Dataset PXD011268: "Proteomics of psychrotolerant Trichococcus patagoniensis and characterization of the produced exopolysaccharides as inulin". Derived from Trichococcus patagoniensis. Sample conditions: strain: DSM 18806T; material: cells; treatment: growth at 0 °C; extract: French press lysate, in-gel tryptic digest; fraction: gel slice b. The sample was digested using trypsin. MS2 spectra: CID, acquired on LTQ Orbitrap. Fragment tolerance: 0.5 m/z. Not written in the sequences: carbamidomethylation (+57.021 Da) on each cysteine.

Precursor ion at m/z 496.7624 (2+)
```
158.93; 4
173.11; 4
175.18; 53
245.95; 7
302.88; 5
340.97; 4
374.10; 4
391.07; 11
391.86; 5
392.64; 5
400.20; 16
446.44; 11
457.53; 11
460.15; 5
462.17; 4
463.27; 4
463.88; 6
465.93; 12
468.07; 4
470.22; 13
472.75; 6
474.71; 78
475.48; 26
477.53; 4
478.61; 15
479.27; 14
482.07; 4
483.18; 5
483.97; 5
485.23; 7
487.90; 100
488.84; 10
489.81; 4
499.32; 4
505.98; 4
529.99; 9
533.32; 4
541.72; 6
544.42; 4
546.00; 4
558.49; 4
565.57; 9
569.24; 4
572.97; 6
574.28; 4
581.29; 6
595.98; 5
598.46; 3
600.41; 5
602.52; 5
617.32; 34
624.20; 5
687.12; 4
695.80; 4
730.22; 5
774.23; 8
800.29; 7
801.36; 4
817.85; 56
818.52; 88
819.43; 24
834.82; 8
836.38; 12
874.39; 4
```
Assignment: TGSLSRTDR
Chance of being right: 98%
Modified residues: none; Elemental formula: C38H69N15O16; Mass error: +5.6 ppm; Intensity explained: 37%; Bonds covered: 3 of 8; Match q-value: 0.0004; Protein: Enolase (eno, A0A2T5IN80); Location: 392-400; Species: Trichococcus patagoniensis; Neutral mass: 991.510 Da
Matched peaks: 175.18 y1 | 391.07 y3 | 446.44 b5 or y8++ | 487.90 p-H2O++ | 602.52 b6 | 818.52 b8 | 819.43 b8 isotope | 834.82 y7